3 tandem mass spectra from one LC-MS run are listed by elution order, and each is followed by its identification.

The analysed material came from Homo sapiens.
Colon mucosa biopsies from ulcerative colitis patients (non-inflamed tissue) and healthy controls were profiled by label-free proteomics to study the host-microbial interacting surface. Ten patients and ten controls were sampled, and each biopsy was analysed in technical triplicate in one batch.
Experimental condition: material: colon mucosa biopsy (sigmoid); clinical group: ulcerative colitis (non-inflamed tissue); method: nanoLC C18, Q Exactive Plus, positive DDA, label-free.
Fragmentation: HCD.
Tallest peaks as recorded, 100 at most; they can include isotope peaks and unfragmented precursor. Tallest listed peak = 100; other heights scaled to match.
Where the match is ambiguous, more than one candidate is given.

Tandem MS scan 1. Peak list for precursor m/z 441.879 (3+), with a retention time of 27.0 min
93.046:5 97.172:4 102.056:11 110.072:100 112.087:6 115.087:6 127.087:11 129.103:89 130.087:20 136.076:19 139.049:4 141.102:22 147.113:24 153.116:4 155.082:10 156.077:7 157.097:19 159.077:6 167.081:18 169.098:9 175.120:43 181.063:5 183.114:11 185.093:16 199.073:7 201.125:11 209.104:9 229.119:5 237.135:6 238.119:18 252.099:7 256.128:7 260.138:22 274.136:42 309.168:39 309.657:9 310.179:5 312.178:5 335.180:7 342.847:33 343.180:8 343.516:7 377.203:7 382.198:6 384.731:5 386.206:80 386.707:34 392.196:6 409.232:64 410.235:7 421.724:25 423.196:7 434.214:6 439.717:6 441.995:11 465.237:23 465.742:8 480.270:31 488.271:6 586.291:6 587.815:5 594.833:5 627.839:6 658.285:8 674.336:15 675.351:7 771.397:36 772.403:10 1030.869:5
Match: [Gln->pyro-Glu]-QDAPSAPGHAPHR (prob. 0.99)
Chemical formula: C56H82N20O18; Monoisotopic mass: 1322.6116 Da; Cleavages seen: 9 of 12
Fragment matches: 110.07 (imm H), 112.09 (imm R-NH3), 127.09 (int. PG-CO), 141.10 (int. AP-CO), 155.08 (int. PG), 157.10 (int. PS-CO), 159.08 (int. SA), 167.08 (int. PS-H2O), 169.10 (int. AP), 175.12 (y1), 185.09 (int. PS), 199.07 (a2), 209.10 (int. HA), 238.12 (int. APS-H2O), 256.13 (int. APS), 309.17 (y5 2+), 312.18 (y2), 342.85 (y10 3+), 343.18 (y10 3+ isotope), 343.52 (y10 3+ 2nd isotope), 386.21 (y7 2+), 386.71 (y7 2+ isotope), 409.23 (y3), 410.24 (y3 isotope), 421.72 (y8 2+), 465.24 (y9 2+), 465.74 (y9 2+ isotope), 480.27 (y4), 771.40 (y7), 772.40 (y7 isotope)

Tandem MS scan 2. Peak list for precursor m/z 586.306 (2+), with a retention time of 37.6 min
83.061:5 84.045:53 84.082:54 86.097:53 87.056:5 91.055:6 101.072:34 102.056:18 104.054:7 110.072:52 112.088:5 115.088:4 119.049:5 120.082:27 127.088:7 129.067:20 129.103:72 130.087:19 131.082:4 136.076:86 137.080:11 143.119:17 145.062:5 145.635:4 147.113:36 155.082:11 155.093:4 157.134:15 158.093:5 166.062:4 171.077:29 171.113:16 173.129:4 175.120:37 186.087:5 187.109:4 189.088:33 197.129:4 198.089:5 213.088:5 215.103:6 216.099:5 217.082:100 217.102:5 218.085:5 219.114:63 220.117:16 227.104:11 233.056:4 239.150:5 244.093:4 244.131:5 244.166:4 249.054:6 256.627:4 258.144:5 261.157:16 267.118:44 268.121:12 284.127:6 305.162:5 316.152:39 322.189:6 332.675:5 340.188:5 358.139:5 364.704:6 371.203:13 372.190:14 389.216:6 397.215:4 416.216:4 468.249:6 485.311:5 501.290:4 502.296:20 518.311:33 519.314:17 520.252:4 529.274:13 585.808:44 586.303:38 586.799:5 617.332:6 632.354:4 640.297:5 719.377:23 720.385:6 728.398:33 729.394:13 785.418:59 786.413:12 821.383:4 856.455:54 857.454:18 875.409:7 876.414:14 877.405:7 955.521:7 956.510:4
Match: TDVAGPELQNK (prob. 0.99)
Chemical formula: C49H82N14O19; Monoisotopic mass: 1170.5881 Da; Cleavages seen: 8 of 10
Fragment matches: 84.05 (imm E-H2O), 84.08 (imm K-NH3), 86.10 (imm L/I), 87.06 (imm N), 101.07 (imm Q), 102.06 (imm E), 129.10 (y1-H2O), 130.09 (y1-NH3), 147.11 (y1), 189.09 (a2), 217.08 (b2), 218.09 (b2 isotope), 244.13 (y2-NH3), 261.16 (y2), 284.13 (int. GPE), 316.15 (b3), 340.19 (int. PEL), 364.70 (y6 2+), 371.20 (y3-H2O), 372.19 (y3-NH3), 389.22 (y3), 468.25 (int. PELQ), 502.30 (y4), 586.30 (prec 2+), 586.80 (prec 2+ isotope), 728.40 (y6), 785.42 (y7), 856.46 (y8), 857.45 (y8 isotope), 955.52 (y9)

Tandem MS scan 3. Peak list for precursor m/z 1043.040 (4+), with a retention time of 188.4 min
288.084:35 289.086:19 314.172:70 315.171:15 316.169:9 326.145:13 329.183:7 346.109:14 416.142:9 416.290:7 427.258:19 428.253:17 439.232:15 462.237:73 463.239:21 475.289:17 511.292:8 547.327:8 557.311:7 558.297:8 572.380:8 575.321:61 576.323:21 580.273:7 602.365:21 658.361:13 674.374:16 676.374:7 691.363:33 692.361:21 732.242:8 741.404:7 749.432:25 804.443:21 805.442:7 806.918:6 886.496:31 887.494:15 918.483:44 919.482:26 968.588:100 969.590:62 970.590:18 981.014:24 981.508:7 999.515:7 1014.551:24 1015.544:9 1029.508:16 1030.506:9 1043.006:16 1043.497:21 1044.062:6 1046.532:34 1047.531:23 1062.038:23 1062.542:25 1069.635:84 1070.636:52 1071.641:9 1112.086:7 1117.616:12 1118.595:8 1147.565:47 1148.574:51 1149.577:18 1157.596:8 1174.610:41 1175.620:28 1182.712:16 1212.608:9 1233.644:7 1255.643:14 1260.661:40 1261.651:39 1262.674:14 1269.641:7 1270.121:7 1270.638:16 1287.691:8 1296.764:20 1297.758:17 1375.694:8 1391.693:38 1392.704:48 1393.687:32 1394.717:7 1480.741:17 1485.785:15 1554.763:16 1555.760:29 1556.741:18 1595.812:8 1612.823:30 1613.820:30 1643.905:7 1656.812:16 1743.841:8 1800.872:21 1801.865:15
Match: [Acetyl]-LDENEGIYVQDVKTGKVRAVIGSTYMLTQDEVLWEK (prob. 0.90)
Chemical formula: C185H294N46O61S; Monoisotopic mass: 4168.1038 Da; Cleavages seen: 9 of 35
Fragment matches: 329.18 (y5-NH3 2+), 462.24 (y3), 463.24 (y3 isotope), 557.31 (y4-H2O), 558.30 (y4-NH3), 575.32 (y4), 576.32 (y4 isotope), 674.37 (y5), 1029.51 (y8-NH3), 1030.51 (y8-NH3 isotope), 1046.53 (y8), 1047.53 (y8 isotope), 1147.57 (y9), 1148.57 (y9 isotope), 1149.58 (y9 2nd isotope), 1233.64 (y21 2+), 1260.66 (y10), 1391.69 (y11), 1392.70 (y11 isotope), 1554.76 (y12), 1555.76 (y12 isotope)